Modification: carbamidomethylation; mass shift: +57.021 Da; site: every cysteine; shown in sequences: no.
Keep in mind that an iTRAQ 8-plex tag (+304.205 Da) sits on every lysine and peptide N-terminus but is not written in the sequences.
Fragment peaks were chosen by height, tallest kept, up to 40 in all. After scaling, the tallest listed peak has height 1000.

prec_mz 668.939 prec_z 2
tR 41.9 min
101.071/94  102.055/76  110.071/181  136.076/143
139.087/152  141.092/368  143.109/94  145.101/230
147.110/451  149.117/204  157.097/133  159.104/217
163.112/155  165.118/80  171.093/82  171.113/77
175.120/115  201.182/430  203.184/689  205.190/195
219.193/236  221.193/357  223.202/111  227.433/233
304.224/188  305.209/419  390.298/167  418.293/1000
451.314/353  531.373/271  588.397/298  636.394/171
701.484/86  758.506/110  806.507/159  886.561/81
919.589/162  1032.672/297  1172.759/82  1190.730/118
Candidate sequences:
  LLGLGQK (confident)
Modified residues: only the fixed ones; Intensity explained: 37%; Cleavages seen: 6 of 6; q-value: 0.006; Precursor neutral mass: 1335.863 Da; Order taken from the database: none
Ions assigned:
| m/z | ion |
|---|---|
| 451.314 | y1 |
| 636.394 | y3 |
| 806.507 | y5 |
| 919.589 | y6 |
| 418.293 | b1 |
| 531.373 | b2 |
| 588.397 | b3 |
| 701.484 | b4 |
| 758.506 | b5 |
| 886.561 | b6 |
| 390.298 | a1 |
| 101.071 | imm. Q |
| 305.209 | intact tag |

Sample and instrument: The analysed material came from Capra hircus. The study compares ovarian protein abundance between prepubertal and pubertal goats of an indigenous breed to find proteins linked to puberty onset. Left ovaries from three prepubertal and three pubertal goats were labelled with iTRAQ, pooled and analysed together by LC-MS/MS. Proteins were cut into peptides with trypsin. What were the spectra measured on? Q Exactive HF.